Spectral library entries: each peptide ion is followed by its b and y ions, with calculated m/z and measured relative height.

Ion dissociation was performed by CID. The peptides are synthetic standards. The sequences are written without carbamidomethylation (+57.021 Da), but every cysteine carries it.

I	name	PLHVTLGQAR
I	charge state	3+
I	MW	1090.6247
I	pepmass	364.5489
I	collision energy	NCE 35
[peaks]
(175.1190, 10) = y1; (216.1217, 60) = y4++; (224.1394, 50) = b4++; (246.1561, 120) = y2; (272.6637, 240) = y5++; (274.6632, 699) = b5++; (323.1876, 170) = y6++; (331.2052, 220) = b6++;
(348.2030, 210) = b3; (372.7218, 10) = y7++; (374.2146, 160) = y3; (423.7452, 30) = b8++; (431.2361, 999) = y4; (441.2512, 40) = y8++; (447.2714, 190) = b4; (497.7932, 60) = y9++;
(544.3202, 569) = y5; (548.3191, 230) = b5; (645.3679, 60) = y6; (661.4032, 40) = b6; (718.4246, 10) = b7
//

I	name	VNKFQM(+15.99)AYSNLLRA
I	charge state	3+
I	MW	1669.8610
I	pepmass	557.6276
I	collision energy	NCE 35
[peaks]
(214.1186, 98) = b2; (245.1446, 39) = b4++; (246.1561, 157) = y2; (293.6872, 20) = y5++; (309.1739, 20) = b5++; (337.2032, 59) = y6++; (342.2136, 137) = b3; (359.2401, 490) = y3;
(382.6916, 98) = b6++; (418.2102, 313) = b7++; (454.2534, 98) = y8++; (472.3242, 294) = y4; (489.2820, 98) = b4; (499.7419, 764) = b8++; (527.7711, 607) = y9++; (543.2579, 548) = b9++;
(586.3671, 411) = y5; (591.8004, 78) = y10++; (600.2793, 78) = b10++; (617.3406, 78) = b5; (656.8214, 255) = b11++; (665.3347, 137) = y11++; (673.3992, 999) = y6; (713.3634, 176) = b12++;
(729.3821, 627) = y12++; (764.3760, 59) = b6; (786.4036, 568) = y13++; (791.4139, 176) = b13++; (835.4131, 118) = b7; (836.4625, 255) = y7; (907.4996, 118) = y8; (998.4764, 39) = b8
//

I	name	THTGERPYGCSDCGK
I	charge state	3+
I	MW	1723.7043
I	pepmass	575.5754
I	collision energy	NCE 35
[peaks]
(239.1139, 10) = b2; (341.6670, 200) = b6++; (363.6309, 20) = y6++; (364.1649, 80) = y3; (390.1934, 220) = b7++; (392.1416, 20) = y7++; (471.7250, 150) = b8++; (473.6733, 10) = y8++;
(479.1919, 30) = y4; (500.2358, 80) = b9++; (522.1997, 999) = y9++; (566.2239, 180) = y5; (664.7715, 40) = y11++; (681.2806, 100) = b12++; (682.3267, 589) = b6; (726.2545, 110) = y6;
(761.2959, 20) = b13++; (783.2760, 390) = y7; (789.8066, 20) = b14++; (942.4428, 30) = b8; (946.3394, 90) = y8; (999.4643, 10) = b9; (1043.3921, 170) = y9
//

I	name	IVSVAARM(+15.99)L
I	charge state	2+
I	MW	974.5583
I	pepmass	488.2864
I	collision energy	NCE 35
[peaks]
(213.1598, 320) = b2; (279.1373, 60) = y2; (300.1918, 80) = b3; (382.2102, 110) = y7++; (399.2602, 70) = b4; (422.7391, 260) = b8++; (431.7444, 50) = y8++; (435.2384, 100) = y3;
(470.2973, 300) = b5; (506.2755, 320) = y4; (541.3344, 40) = b6; (577.3126, 400) = y5; (676.3810, 110) = y6; (697.4355, 90) = b7; (763.4131, 999) = y7; (844.4709, 30) = b8;
(862.4815, 20) = y8
//

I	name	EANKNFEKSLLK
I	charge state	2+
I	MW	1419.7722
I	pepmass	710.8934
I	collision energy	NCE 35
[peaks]
(260.1969, 130) = y2; (315.1299, 40) = b3; (352.6718, 20) = b6++; (359.2289, 40) = y6++; (373.2809, 80) = y3; (417.1931, 40) = b7++; (432.7631, 20) = y7++; (443.2249, 330) = b4;
(460.3130, 230) = y4; (481.2405, 20) = b8++; (489.7846, 110) = y8++; (524.7565, 60) = b9++; (553.8320, 190) = y9++; (557.2678, 80) = b5; (581.2986, 90) = b10++; (588.4079, 150) = y5;
(610.8535, 819) = y10++; (637.8406, 250) = b11++; (646.3721, 629) = y11++; (704.3362, 40) = b6; (717.4505, 30) = y6; (833.3788, 60) = b7; (864.5189, 50) = y7; (961.4738, 110) = b8;
(978.5618, 999) = y8; (1048.5059, 80) = b9; (1106.6569, 50) = y9; (1161.5898, 160) = b10; (1220.6997, 40) = y10; (1274.6740, 300) = b11; (1291.7368, 50) = y11
//

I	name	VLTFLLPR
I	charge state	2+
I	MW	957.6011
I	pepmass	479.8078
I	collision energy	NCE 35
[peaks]
(175.1190, 10) = y1; (213.1598, 260) = b2; (272.1717, 240) = y2; (314.2074, 130) = b3; (373.7316, 210) = y6++; (385.2558, 370) = y3; (430.2737, 10) = y7++; (461.2758, 70) = b4;
(498.3398, 300) = y4; (574.3599, 220) = b5; (645.4083, 270) = y5; (687.4440, 180) = b6; (746.4559, 999) = y6; (859.5400, 20) = y7
//

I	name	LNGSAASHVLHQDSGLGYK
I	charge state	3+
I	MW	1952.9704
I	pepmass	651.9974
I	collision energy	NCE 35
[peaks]
(228.1343, 50) = b2; (240.6445, 20) = y4++; (285.1557, 20) = b3; (310.1761, 20) = y2; (367.1976, 30) = y3; (419.2143, 30) = b9++; (434.2140, 30) = y8++; (443.2249, 20) = b5;
(480.2816, 20) = y4; (502.7434, 100) = y9++; (514.2620, 20) = b6; (537.3031, 50) = y5; (544.2858, 60) = b11++; (559.2855, 50) = y10++; (601.2940, 30) = b7; (608.8196, 100) = y11++;
(624.3351, 150) = y6; (665.8286, 20) = b13++; (677.3491, 80) = y12++; (720.8651, 170) = y13++; (738.3529, 20) = b8; (739.3621, 60) = y7; (756.3837, 370) = y14++; (791.9023, 440) = y15++;
(794.3973, 10) = b16++; (822.9081, 20) = b17++; (835.4183, 180) = y16++; (837.4213, 20) = b9; (863.9290, 999) = y17++; (867.4207, 80) = y8; (904.4398, 80) = b18++; (920.9504, 260) = y18++;
(950.5054, 20) = b10; (1004.4796, 50) = y9; (1117.5636, 30) = y10; (1216.6321, 10) = y11
//

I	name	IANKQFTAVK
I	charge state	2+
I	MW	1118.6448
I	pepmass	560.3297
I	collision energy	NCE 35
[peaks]
(185.1284, 30) = b2; (246.1812, 40) = y2; (317.2183, 80) = y3; (411.2476, 40) = y7++; (418.2660, 140) = y4; (427.2664, 280) = b4; (437.7427, 20) = b8++; (468.2691, 999) = y8++;
(487.2769, 10) = b9++; (503.7876, 759) = y9++; (565.3344, 40) = y5; (693.3930, 350) = y6; (702.3933, 60) = b6; (803.4410, 70) = b7; (874.4781, 300) = b8; (935.5309, 180) = y8;
(973.5466, 240) = b9; (1006.5680, 60) = y9
//

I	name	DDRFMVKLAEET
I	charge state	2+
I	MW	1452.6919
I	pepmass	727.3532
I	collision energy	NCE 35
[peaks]
(231.0612, 50) = b2; (249.1081, 20) = y2; (345.6871, 30) = y6++; (378.1507, 30) = y3; (387.1623, 50) = b3; (446.7209, 20) = b7++; (449.1878, 30) = y4; (460.7415, 10) = y8++;
(503.2629, 60) = b8++; (534.2307, 80) = b4; (538.7815, 60) = b9++; (562.2719, 90) = y5; (603.3028, 160) = b10++; (612.3263, 559) = y10++; (665.2712, 330) = b5; (667.8241, 699) = b11++;
(669.8397, 999) = y11++; (690.3668, 240) = y6; (764.3396, 939) = b6; (789.4352, 60) = y7; (892.4346, 460) = b7; (920.4758, 20) = y8; (1005.5186, 300) = b8; (1067.5442, 50) = y9;
(1076.5558, 220) = b9; (1205.5983, 80) = b10
//

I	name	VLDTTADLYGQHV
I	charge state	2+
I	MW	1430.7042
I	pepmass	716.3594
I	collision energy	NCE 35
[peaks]
(213.1598, 50) = b2; (255.1452, 180) = y2; (328.1867, 150) = b3; (383.2037, 30) = y3; (429.2344, 150) = b4; (440.2252, 979) = y4; (451.7220, 10) = y8++; (502.2458, 80) = y9++;
(530.2820, 230) = b5; (552.7697, 30) = y10++; (601.3192, 470) = b6; (603.2885, 939) = y5; (610.2831, 150) = y11++; (657.8199, 529) = b12++; (666.8251, 110) = y12++; (829.4302, 420) = b8;
(831.3995, 889) = y7; (902.4366, 999) = y8; (992.4935, 699) = b9; (1003.4843, 490) = y9; (1049.5150, 70) = b10; (1104.5320, 310) = y10; (1177.5735, 100) = b11; (1219.5590, 739) = y11;
(1332.6431, 20) = y12
//

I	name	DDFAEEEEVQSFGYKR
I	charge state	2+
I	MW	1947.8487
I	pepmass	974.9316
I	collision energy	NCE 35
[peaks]
(303.2139, 40) = y2; (378.1296, 70) = b3; (449.1667, 40) = b4; (466.2773, 50) = y3; (523.2987, 260) = y4; (557.2880, 30) = y9++; (578.2093, 100) = b5; (621.8093, 40) = y10++;
(670.3671, 270) = y5; (686.3306, 100) = y11++; (707.2519, 130) = b6; (750.8519, 110) = y12++; (757.3992, 619) = y6; (786.3704, 130) = y13++; (836.2945, 110) = b7; (859.9047, 999) = y14++;
(885.4577, 669) = y7; (887.8758, 100) = b15++; (917.4182, 500) = y15++; (965.3370, 100) = b8; (984.5261, 410) = y8; (1064.4055, 160) = b9; (1113.5687, 360) = y9; (1192.4641, 30) = b10;
(1242.6113, 360) = y10; (1279.4961, 20) = b11; (1371.6539, 350) = y11; (1426.5645, 20) = b12; (1483.5859, 50) = b13; (1500.6965, 140) = y12; (1571.7336, 50) = y13; (1774.7443, 30) = b15
//

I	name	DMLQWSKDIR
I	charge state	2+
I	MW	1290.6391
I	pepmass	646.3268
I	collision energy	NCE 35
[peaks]
(247.0747, 60) = b2; (288.2030, 719) = y2; (309.6821, 10) = y5++; (360.1588, 40) = b3; (402.7218, 10) = y6++; (403.2299, 40) = y3; (466.7511, 40) = y7++; (488.2173, 30) = b4;
(523.2931, 100) = y8++; (531.3250, 40) = y4; (559.2710, 30) = b9++; (588.8134, 150) = y9++; (618.3569, 270) = y5; (674.2966, 40) = b5; (761.3287, 30) = b6; (804.4363, 230) = y6;
(889.4236, 60) = b7; (932.4948, 90) = y7; (1004.4506, 999) = b8; (1045.5789, 30) = y8; (1117.5347, 40) = b9
//

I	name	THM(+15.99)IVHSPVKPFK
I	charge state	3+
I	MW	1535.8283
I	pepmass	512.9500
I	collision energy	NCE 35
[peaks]
(239.1139, 375) = b2; (358.2287, 219) = y6++; (368.1840, 406) = b6++; (386.1493, 62) = b3; (391.2340, 125) = y3; (401.7447, 281) = y7++; (411.7000, 718) = b7++; (470.2742, 375) = y8++;
(499.2333, 156) = b4; (573.8080, 94) = b10++; (576.3504, 156) = y10++; (598.3018, 125) = b5; (618.3973, 219) = y5; (649.8681, 999) = y11++; (695.8687, 312) = b12++; (715.4501, 468) = y6;
(718.3976, 31) = y12++; (735.3607, 94) = b6; (802.4822, 125) = y7; (822.3927, 94) = b7
//

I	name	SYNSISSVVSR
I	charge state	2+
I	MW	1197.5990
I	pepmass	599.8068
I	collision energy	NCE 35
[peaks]
(175.1190, 30) = y1; (251.1026, 70) = b2; (262.1510, 100) = y2; (361.2194, 180) = y3; (365.1456, 30) = b3; (417.7376, 20) = y8++; (452.1776, 90) = b4; (460.2878, 90) = y4;
(474.7591, 50) = y9++; (547.3198, 539) = y5; (556.2908, 50) = y10++; (565.2617, 220) = b5; (634.3519, 999) = y6; (652.2937, 50) = b6; (739.3257, 20) = b7; (747.4359, 170) = y7;
(834.4680, 130) = y8; (838.3941, 40) = b8; (937.4625, 50) = b9; (948.5109, 200) = y9; (1024.4945, 30) = b10
//